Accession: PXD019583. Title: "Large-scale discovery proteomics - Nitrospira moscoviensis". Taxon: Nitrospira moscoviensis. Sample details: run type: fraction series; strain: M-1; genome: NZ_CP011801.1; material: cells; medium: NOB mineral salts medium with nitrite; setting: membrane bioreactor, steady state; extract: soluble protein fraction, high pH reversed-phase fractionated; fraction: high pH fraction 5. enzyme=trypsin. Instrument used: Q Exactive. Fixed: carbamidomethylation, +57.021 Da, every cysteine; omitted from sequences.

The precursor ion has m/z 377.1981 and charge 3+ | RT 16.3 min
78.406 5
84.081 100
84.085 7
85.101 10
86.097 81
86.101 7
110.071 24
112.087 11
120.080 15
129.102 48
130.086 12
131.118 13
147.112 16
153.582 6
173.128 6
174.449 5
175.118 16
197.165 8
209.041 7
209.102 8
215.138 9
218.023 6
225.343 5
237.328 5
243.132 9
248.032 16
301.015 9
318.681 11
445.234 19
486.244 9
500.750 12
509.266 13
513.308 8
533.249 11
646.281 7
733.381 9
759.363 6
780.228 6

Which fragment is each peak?
84.081 -> imm. K-NH3, 86.097 -> imm. L/I, 110.071 -> imm. H, 129.102 -> y1-H2O, 130.086 -> y1-NH3, 147.112 -> y1, 486.244 -> y4, 646.281 -> y5, 759.363 -> y6

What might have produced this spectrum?
  KLEICHAMK (99%)

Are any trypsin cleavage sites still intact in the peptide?
After K1; 1 in total.

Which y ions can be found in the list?
y1, y4, y5 and y6.

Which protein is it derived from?
Uncharacterized protein (NITMOv2_2092, A0A0K2GCD0), residues 73 to 81.